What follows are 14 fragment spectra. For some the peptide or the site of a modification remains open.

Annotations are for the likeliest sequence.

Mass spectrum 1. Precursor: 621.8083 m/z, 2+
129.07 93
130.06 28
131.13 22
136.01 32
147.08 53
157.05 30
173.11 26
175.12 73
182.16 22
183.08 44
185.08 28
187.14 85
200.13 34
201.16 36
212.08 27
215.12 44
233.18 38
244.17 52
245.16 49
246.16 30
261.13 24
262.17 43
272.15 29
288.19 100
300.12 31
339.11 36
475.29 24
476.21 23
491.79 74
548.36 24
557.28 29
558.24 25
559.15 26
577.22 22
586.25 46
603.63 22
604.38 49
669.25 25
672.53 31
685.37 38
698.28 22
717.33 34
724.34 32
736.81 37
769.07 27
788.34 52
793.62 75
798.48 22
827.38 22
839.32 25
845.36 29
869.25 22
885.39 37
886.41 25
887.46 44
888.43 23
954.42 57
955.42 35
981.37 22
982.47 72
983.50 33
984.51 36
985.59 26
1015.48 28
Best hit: no peptide assigned
Observed mass: 1241.602 Da

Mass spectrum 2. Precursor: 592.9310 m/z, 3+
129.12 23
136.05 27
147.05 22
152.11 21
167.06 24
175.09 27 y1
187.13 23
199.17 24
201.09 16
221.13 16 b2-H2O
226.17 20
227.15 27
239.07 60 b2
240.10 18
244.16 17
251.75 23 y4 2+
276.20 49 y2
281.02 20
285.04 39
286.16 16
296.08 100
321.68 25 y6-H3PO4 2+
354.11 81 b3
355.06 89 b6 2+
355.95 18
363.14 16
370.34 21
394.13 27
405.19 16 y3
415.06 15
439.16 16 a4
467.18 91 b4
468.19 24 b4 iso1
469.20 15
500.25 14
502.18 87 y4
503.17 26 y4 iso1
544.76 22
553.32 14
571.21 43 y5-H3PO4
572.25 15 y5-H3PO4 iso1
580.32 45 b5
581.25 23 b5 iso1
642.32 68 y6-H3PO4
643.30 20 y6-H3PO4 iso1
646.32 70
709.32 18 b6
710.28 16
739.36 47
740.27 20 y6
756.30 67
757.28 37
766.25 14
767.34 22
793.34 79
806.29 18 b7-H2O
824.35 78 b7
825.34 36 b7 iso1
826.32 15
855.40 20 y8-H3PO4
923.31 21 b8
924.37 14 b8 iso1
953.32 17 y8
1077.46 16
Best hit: THDILEDVNAS(+79.97)PETR
ID confidence: very strong, 99%
Alternative assignments: none found
Modified residues: phosphorylation on S11 | Molecular formula: C70H114N21O31P | Matched intensity: 53% | Backbone bonds with an ion: 12 of 14 | From protein: Nuclear receptor coactivator 3 (Ncoa3, O09000) | Taxon: Mus musculus | Observed mass: 1775.771 Da

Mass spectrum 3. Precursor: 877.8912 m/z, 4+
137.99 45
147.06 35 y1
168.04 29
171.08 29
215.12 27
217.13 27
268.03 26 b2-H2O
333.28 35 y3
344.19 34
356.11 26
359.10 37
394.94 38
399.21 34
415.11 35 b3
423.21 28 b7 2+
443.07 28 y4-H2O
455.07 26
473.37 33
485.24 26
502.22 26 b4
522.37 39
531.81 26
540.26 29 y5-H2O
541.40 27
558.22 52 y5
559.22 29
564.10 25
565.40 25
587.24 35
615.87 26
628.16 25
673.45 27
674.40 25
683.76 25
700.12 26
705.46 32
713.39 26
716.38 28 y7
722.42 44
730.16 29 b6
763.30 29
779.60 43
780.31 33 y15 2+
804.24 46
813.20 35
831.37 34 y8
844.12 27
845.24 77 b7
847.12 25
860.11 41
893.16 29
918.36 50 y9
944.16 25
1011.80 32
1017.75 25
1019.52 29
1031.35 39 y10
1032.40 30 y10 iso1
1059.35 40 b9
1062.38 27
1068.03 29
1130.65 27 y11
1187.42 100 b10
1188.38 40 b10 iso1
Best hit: REESPMDVDQPS(+79.97)PSAQDTQSIVISDGTPQGEK
ID confidence: moderate, 70%
Alternative assignments: REESPMDVDQPSPS(+79.97)AQDTQSIVISDGTPQGEK (very weak, 15%); REESPMDVDQPSPSAQDTQS(+79.97)IVISDGTPQGEK (very weak, 10%)
From protein: E3 ubiquitin-protein ligase HUWE1 (Huwe1, Q7TMY8) | Taxon: Mus musculus | Observed mass: 3507.536 Da

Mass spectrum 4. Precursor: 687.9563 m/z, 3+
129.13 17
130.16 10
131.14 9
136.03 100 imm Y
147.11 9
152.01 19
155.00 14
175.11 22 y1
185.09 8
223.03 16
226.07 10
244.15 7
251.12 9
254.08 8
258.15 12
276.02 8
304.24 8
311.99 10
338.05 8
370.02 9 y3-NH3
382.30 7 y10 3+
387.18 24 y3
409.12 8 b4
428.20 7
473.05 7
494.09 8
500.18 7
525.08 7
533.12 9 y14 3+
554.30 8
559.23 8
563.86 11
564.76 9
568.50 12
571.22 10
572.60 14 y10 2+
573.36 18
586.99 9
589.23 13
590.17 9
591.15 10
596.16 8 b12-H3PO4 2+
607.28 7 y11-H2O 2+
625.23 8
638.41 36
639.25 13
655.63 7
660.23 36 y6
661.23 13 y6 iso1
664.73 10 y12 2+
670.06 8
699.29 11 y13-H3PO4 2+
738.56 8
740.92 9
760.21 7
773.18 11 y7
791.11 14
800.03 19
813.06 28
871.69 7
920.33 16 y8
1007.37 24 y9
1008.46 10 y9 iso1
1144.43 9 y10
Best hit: ASYSGTS(+79.97)PSHSFISGEPDR
ID confidence: moderate, 70%
Alternative assignments: ASYSGTSPS(+79.97)HSFISGEPDR (very weak, 20%)
From protein: Pleckstrin homology-like domain family B member 2 (Phldb2, Q8K1N2) | Taxon: Mus musculus | Observed mass: 2060.847 Da

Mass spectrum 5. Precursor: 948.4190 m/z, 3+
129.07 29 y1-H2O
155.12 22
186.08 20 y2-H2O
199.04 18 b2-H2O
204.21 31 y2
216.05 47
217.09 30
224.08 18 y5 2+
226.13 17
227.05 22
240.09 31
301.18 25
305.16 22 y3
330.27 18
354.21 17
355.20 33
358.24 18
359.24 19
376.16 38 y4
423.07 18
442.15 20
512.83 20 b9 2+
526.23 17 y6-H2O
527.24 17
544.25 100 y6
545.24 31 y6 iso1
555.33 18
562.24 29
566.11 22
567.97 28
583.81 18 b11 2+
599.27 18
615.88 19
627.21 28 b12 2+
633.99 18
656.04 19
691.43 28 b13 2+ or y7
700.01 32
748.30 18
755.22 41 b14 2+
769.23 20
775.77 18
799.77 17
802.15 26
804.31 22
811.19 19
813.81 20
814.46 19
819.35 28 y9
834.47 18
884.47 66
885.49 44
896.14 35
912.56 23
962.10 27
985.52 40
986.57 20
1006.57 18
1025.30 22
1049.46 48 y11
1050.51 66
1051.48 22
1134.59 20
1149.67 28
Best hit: SEGTT(+79.97)PEKNAASQQDAVTEGAM(+15.99)PAATGK
ID confidence: moderate, 80%
Alternative assignments: SEGT(+79.97)TPEKNAASQQDAVTEGAM(+15.99)PAATGK (very weak, 10%); S(+79.97)EGTTPEKNAASQQDAVTEGAM(+15.99)PAATGK (very weak, 5%)
From protein: Myb-binding protein 1A (Mybbp1a, Q7TPV4) | Taxon: Mus musculus | Observed mass: 2842.235 Da

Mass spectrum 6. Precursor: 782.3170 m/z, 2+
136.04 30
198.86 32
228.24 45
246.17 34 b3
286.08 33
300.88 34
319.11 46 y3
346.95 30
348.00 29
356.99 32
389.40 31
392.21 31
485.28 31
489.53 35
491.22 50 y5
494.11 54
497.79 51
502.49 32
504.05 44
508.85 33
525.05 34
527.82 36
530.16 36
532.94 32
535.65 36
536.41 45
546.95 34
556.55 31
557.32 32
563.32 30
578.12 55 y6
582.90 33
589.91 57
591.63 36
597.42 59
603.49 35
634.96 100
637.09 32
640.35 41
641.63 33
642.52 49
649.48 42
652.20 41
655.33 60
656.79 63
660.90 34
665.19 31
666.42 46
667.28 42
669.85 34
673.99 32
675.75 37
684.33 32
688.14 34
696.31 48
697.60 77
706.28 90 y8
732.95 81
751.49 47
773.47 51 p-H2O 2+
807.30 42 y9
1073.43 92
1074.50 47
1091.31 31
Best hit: TGSES(+79.97)SQTGASATSGR
ID confidence: weak, 50%
Alternative assignments: TGSESS(+79.97)QTGASATSGR (weak, 45%)
From protein: Eukaryotic translation initiation factor 4B (Eif4b, Q8BGD9) | Taxon: Mus musculus | Observed mass: 1562.619 Da

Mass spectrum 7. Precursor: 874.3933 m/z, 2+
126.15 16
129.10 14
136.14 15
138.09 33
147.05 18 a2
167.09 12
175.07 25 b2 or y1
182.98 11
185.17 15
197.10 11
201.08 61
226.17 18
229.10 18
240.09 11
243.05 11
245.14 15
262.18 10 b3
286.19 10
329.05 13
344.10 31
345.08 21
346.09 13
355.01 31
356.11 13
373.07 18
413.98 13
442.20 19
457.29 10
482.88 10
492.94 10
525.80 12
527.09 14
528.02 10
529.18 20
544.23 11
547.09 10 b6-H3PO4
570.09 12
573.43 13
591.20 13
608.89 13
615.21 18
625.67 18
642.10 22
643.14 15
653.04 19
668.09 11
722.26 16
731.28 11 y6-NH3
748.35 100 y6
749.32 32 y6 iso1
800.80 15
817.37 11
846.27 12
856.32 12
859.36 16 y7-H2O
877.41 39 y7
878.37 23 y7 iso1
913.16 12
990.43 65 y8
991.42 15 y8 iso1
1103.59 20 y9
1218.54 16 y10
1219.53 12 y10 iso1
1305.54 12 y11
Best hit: SSST(+79.97)SDILEPFTVER
ID confidence: weak, 40%
Alternative assignments: SS(+79.97)STSDILEPFTVER (very weak, 20%); SSS(+79.97)TSDILEPFTVER (very weak, 15%); S(+79.97)SSTSDILEPFTVER (very weak, 15%)
From protein: Ral GTPase-activating protein subunit alpha-1 (Ralgapa1, Q6GYP7) | Taxon: Mus musculus | Observed mass: 1746.772 Da

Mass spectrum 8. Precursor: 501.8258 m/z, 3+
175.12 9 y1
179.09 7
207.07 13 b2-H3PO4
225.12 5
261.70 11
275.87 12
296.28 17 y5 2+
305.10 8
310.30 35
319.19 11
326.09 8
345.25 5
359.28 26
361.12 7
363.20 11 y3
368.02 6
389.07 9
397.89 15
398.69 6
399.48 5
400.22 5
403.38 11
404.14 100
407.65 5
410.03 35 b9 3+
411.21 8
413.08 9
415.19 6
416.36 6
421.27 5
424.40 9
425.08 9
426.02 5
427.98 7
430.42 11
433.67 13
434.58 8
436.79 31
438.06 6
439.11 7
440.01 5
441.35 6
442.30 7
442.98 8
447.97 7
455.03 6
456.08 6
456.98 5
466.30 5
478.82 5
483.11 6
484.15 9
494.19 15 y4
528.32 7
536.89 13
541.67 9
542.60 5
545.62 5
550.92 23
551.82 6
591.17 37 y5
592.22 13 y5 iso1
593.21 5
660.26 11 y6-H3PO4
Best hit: HS(+79.97)HS(+79.97)HS(+79.97)PMSTR
ID confidence: very strong, 98%
Alternative assignments: none found
Modified residues: phosphorylation on S2, phosphorylation on S4 and phosphorylation on S6 | Molecular formula: C50H81N20O26P3S | Matched intensity: 22% | Backbone bonds with an ion: 5 of 10 | From protein: Transformer-2 protein homolog beta (Tra2b, P62996) | Taxon: Mus musculus | Observed mass: 1502.456 Da

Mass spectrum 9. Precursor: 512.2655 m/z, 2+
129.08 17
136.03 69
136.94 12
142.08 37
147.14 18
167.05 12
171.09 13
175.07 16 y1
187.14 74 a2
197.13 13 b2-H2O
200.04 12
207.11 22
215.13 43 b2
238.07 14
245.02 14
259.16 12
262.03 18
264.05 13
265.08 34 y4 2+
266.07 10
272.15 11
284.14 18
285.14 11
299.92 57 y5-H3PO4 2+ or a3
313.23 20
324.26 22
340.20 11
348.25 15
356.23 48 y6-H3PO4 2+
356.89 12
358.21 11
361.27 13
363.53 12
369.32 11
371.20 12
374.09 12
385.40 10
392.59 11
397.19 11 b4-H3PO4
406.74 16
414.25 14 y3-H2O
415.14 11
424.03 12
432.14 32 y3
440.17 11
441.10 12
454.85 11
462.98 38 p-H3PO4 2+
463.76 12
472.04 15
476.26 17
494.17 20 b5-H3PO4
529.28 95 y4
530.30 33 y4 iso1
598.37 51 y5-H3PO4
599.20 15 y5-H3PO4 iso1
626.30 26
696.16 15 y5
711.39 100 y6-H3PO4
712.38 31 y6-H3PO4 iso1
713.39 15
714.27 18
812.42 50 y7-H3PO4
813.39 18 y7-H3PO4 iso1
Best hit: ITLS(+79.97)PEKR
ID confidence: very strong, 99%
Alternative assignments: none found
Modified residues: phosphorylation on S4 | Molecular formula: C41H75N12O16P | Matched intensity: 54% | Backbone bonds with an ion: 5 of 7 | From protein: Cell adhesion molecule CEACAM15 (Ceacam15, A0A0B4J1L0) | Taxon: Mus musculus | Observed mass: 1022.516 Da

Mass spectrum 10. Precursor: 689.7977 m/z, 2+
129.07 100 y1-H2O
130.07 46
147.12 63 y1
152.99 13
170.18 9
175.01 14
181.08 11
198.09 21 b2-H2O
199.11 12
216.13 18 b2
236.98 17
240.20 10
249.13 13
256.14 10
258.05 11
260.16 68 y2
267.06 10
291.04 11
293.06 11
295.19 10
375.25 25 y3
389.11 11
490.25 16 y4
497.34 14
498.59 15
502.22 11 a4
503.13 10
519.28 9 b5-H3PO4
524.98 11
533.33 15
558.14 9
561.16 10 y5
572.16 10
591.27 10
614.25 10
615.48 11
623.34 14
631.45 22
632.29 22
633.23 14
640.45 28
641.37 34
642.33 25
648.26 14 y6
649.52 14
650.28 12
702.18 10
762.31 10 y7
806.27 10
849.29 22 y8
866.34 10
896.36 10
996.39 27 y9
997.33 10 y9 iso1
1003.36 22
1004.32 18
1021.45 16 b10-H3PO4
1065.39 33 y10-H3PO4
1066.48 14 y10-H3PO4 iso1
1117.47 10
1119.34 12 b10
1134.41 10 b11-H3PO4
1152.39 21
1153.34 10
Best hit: KSS(+79.97)FSNSADDIK
ID confidence: strong, 90%
Alternative assignments: none found
Modified residues: phosphorylation on S3 | Molecular formula: C54H88N15O25P | Matched intensity: 44% | Backbone bonds with an ion: 10 of 11 | From protein: Chromobox protein homolog 5 (Cbx5, Q61686) | Taxon: Mus musculus | Observed mass: 1377.581 Da

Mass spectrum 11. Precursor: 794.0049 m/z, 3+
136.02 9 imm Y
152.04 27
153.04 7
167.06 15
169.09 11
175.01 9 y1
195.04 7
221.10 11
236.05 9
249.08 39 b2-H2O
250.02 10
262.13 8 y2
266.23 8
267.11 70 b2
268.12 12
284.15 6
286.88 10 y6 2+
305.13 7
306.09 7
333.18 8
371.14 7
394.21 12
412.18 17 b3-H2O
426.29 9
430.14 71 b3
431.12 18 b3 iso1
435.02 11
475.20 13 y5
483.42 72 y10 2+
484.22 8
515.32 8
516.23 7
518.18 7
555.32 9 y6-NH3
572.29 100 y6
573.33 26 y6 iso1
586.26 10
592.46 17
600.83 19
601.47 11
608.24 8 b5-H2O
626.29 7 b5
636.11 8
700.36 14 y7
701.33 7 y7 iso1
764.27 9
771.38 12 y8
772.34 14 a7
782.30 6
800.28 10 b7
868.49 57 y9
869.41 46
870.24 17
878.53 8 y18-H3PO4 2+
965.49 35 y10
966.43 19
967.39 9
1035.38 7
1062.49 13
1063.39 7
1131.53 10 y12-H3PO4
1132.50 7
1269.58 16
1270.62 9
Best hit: EHYPVSSPSS(+79.97)PS(+79.97)PPAQPGGVSR
ID confidence: weak, 45%
Alternative assignments: EHYPVSS(+79.97)PSS(+79.97)PSPPAQPGGVSR (very weak, 15%); EHYPVSS(+79.97)PSSPS(+79.97)PPAQPGGVSR (very weak, 10%); EHYPVSSPS(+79.97)S(+79.97)PSPPAQPGGVSR (very weak, 10%); anything else (very weak, 20%)
Observed mass: 2378.993 Da

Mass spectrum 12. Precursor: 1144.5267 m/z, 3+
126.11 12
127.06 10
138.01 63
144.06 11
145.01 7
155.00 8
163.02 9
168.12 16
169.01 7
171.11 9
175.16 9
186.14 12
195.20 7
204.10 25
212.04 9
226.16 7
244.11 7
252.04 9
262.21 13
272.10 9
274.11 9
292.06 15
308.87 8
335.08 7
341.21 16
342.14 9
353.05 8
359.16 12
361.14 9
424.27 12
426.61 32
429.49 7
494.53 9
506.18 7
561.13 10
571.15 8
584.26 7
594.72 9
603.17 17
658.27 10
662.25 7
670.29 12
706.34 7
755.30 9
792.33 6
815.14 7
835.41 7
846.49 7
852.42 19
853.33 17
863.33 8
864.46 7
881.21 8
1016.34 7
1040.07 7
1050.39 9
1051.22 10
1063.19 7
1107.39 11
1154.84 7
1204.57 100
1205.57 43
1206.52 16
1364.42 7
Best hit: unassigned
Observed mass: 3430.558 Da

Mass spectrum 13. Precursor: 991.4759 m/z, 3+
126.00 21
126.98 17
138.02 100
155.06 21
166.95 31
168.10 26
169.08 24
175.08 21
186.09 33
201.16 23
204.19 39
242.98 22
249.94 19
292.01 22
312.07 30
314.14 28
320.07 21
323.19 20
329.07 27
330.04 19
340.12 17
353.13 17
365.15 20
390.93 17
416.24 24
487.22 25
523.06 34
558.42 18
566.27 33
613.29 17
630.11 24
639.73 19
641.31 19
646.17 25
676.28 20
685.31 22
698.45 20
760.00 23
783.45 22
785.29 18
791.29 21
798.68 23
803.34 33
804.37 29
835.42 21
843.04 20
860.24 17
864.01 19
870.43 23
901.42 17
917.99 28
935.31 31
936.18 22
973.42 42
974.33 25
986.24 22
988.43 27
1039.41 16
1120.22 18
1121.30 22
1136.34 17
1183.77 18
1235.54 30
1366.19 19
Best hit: not identified
Observed mass: 2971.406 Da

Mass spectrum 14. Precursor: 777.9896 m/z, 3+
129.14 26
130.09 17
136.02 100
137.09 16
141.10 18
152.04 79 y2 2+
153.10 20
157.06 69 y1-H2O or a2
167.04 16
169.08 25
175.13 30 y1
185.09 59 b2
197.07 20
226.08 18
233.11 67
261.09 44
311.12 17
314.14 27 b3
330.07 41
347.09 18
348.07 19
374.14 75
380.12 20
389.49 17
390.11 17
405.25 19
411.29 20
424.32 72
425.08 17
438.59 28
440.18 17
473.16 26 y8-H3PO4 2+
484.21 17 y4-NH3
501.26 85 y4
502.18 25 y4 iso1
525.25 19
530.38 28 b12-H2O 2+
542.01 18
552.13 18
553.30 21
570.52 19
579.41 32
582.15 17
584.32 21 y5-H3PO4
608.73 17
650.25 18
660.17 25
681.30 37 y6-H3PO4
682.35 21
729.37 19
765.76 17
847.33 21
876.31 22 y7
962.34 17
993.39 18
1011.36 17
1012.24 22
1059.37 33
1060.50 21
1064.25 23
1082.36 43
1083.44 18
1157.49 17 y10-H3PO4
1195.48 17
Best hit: ALEAGGSTSAMTPDS(+79.97)PPT(+79.97)PTQR
ID confidence: strong, 95%
Alternative assignments: none found
Modified residues: phosphorylation on S15 and phosphorylation on T18 | Molecular formula: C89H148N26O41P2S | Matched intensity: 30% | Backbone bonds with an ion: 6 of 21 | From protein: Interferon gamma receptor 1 (Ifngr1, P15261) | Taxon: Mus musculus | Observed mass: 2330.947 Da

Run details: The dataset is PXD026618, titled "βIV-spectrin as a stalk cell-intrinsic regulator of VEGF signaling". The sample derives from Mus musculus. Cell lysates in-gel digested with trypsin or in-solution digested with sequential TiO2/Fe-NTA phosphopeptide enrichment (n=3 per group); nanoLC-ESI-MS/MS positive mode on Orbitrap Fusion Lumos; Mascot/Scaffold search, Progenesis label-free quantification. Source instrument: Orbitrap Fusion Lumos. Fragment m/z values are accurate only to about 0.5.